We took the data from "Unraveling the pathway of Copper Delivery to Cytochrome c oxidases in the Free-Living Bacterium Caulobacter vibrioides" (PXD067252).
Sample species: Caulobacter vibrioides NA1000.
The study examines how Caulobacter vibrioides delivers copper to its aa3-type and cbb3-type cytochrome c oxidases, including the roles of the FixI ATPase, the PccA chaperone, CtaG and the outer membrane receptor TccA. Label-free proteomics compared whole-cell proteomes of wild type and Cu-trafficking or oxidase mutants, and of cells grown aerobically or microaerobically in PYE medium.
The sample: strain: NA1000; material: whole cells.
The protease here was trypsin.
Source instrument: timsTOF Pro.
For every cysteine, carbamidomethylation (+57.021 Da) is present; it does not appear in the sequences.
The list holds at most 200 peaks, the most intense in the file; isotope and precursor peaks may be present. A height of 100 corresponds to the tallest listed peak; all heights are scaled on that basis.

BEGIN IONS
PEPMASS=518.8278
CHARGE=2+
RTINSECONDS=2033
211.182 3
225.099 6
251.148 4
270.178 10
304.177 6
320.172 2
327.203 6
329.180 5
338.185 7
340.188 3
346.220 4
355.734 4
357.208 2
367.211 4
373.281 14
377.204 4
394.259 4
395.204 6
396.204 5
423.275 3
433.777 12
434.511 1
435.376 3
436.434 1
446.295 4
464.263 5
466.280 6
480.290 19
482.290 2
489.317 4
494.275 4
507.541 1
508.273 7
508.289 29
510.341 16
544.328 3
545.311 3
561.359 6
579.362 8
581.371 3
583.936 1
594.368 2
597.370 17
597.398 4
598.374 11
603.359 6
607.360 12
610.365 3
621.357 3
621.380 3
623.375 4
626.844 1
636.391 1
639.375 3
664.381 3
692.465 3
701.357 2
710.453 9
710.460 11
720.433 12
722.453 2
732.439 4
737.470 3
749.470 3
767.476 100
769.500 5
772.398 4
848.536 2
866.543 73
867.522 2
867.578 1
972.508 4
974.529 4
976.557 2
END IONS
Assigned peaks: 373.281 is y3 +LLK | 510.341 is y4 +H | 597.370 is y5 +S | 710.453 is y6 +L | 355.734 is y6 2+ | 767.476 is y7 +G | 866.543 is y8 +V | 433.777 is y8 2+ | 270.178 is b3 +AVV | 327.203 is b4 +G | 664.381 is b7 +LSH | 579.362 is y5-H2O | 749.470 is y7-H2O | 848.536 is y8-H2O | 225.099 is internal SH | 251.148 is internal HL | 320.172 is internal LSH-H2O | 338.185 is internal LSH | 395.204 is internal GLSH | 598.374 is y5 iso1
Sequence: AVVGLSHLLK [near certain, 99%]
PTMs: none | Calculated monoisotopic mass: 1035.6441 Da | Error: -2.9 ppm | Intensity explained: 56% | Bonds covered: 6 of 9 | Organism: Caulobacter vibrioides | Measured neutral mass: 1035.641 Da